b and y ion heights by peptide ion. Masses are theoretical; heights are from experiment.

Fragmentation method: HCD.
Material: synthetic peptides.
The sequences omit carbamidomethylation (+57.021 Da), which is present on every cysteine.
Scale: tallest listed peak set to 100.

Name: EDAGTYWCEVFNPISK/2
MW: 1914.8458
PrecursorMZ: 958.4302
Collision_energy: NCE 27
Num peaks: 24
147.113 8 y1
234.145 25 y2
245.077 8 b2
316.114 5 b3
347.229 3 y3
373.135 6 b4
444.282 78 y4
474.183 11 b5
558.325 35 y5
637.246 17 b6
640.311 6 y10++
705.393 51 y6
721.842 7 y11++
804.461 29 y7
823.326 7 b7
933.504 32 y8
983.356 6 b8
1093.535 90 y9
1211.467 7 b10
1279.614 100 y10
1442.677 50 y11
1472.579 4 b12
1543.725 8 y12
1600.746 13 y13

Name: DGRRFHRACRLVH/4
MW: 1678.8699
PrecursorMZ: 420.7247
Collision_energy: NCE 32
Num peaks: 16
156.077 100 y1
243.133 12 b4++
255.145 7 y2
309.167 3 b7+++
350.191 5 y8+++
368.229 7 y3
378.203 3 y6++
399.214 6 y9+++
438.223 12 b10+++
451.247 7 y10+++
456.253 11 y7++
475.918 10 b11+++
508.941 48 b12+++
524.783 8 y8++
598.317 11 y9++
755.398 3 y6

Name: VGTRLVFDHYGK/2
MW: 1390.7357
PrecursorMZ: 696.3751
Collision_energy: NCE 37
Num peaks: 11
147.113 26 y1
204.134 26 y2
258.145 7 b3
367.198 20 y3
414.246 7 b4
504.257 12 y4
513.280 16 b9++
626.398 6 b6
773.467 5 b7
888.494 100 b8
1025.553 13 b9

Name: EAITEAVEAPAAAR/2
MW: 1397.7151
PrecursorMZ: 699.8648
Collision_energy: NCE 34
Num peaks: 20
175.119 17 y1
201.087 64 b2
246.156 5 y2
314.171 14 b3
317.193 4 y3
388.230 3 y4
392.719 1 y8++
415.219 14 b4
485.283 64 y5
544.261 4 b5
556.320 83 y6
615.298 6 b6
685.363 100 y7
714.367 2 b7
784.431 69 y8
843.409 1 b8
855.468 82 y9
984.511 41 y10
1085.559 57 y11
1198.643 4 y12

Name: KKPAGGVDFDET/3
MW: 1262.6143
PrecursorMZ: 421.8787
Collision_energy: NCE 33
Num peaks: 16
120.066 100 y1
129.102 89 b2++
249.108 1 y2
257.197 12 b2
354.250 1 b3
377.216 26 b8++
425.287 4 b4
450.751 6 b9++
482.309 4 b5
508.264 17 b10++
539.330 10 b6
572.785 1 b11++
638.398 7 b7
753.425 17 b8
900.494 3 b9
1015.521 5 b10

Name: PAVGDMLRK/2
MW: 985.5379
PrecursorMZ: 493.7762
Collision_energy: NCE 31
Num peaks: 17
147.113 20 y1
169.097 100 b2
268.166 18 b3
303.214 1 y2
325.187 3 b4
331.686 1 y5++
360.197 2 y6++
409.731 12 y7++
416.298 2 y3
440.214 6 b5
445.250 11 y8++
547.338 28 y4
662.365 10 y5
719.387 86 y6
818.455 96 y7
840.440 1 b8
889.492 61 y8

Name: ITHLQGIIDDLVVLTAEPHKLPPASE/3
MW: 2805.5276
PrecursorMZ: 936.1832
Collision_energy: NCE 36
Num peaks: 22
148.060 6 y1
215.139 3 b2
235.092 8 y2
352.198 28 b3
403.182 14 y4
465.282 9 b4
500.235 100 y5
553.796 21 b10++
593.341 12 b5
613.319 7 y6
650.362 11 b6
659.872 3 b12++
741.414 7 y7
763.446 27 b7
876.530 11 b8
975.526 13 y9
991.557 6 b9
1106.584 38 b10
1107.604 23 y21++
1219.668 27 b11
1276.653 5 y12
1318.737 11 b12

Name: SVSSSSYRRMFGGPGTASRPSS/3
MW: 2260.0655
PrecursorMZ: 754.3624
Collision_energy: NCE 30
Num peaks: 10
187.108 76 b2
274.140 24 b3
290.135 71 y3
430.217 24 y9++
604.305 33 y6
908.426 24 b18++
916.448 100 y10
973.470 31 y11
986.476 65 b19++
1120.538 28 y12

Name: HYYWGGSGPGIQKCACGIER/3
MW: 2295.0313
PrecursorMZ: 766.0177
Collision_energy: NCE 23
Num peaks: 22
175.119 3 y1
301.130 45 b2
464.193 11 b3
561.263 4 y9++
588.267 9 b11++
634.298 2 y5
650.272 6 b4
694.842 4 y12++
705.335 2 y6
707.294 2 b5
723.353 6 y13++
766.869 100 y14++
823.891 16 y16++
865.365 10 y7
916.930 27 y17++
993.460 4 y8
998.462 90 y18++
1061.467 2 b19++
1062.443 4 b10
1079.994 30 y19++
1121.519 4 y9
1175.527 3 b11